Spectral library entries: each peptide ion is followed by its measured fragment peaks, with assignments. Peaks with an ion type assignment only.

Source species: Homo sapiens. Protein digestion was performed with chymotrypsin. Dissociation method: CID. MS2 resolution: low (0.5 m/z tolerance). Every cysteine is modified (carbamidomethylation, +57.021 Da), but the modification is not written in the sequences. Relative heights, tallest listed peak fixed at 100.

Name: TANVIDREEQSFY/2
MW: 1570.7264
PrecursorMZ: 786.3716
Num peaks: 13
329.21 11 y(2)
622.54 42 b(11)++
673.09 36 y(5)
673.96 11 y(5) isotope
695.96 100 b(12)++
777.66 87 parent-H2O++
899.39 14 b(8)
1028.49 24 b(9)
1029.49 16 b(9) isotope
1073.42 12 y(8)
1156.54 37 b(10)
1157.54 26 b(10) isotope
1243.61 18 b(11)
Reliability: very likely